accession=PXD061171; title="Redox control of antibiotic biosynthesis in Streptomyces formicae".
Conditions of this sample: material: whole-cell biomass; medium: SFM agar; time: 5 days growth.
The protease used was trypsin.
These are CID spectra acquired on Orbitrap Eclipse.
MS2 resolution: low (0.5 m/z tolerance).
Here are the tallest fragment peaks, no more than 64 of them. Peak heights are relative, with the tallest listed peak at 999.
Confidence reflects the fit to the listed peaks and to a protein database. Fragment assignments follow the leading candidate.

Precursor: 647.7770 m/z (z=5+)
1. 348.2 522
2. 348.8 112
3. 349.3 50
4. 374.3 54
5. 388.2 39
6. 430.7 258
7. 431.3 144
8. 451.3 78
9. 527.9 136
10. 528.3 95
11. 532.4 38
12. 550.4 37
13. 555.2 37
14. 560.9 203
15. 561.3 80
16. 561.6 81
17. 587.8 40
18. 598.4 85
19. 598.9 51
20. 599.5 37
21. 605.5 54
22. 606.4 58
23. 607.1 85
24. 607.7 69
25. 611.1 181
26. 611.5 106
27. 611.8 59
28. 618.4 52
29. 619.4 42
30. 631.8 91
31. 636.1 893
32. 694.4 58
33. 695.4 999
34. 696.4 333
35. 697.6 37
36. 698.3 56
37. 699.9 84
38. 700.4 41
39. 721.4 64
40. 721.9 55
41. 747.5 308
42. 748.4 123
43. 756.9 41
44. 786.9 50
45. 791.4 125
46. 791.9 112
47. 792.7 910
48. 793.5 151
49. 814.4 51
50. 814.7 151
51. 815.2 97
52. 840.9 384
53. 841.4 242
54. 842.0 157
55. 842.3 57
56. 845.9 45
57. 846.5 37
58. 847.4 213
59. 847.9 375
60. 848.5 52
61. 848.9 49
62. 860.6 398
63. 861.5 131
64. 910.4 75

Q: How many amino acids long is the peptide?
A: The peptide is 21 residues long.

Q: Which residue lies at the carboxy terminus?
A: K, lysine.

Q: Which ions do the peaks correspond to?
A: y1+ (451.3); y2+ (598.4); y3+ (695.4); y3++ (348.2); y16+++ (792.7); b3+ (618.4); b4+ (747.5); b5+ (860.6); y3+ M+1 (696.4); b4+ M+1 (748.4); b5+ M+1 (861.5)

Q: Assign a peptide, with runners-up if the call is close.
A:
- (tmtpro)-VTLELPADGQLFTFGDK(tmtpro)VPFK(tmtpro)	99%

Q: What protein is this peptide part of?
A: Cytochrome (KY5_6931, A0A291QJP6), residues 588 to 608.

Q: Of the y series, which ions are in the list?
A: y1, y2, y3 and y16.

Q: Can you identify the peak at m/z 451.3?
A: Peak at m/z 451.3, assigned y1+: the last residue (K), charge 1+.

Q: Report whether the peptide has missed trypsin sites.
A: 1; cleavage was missed after K17.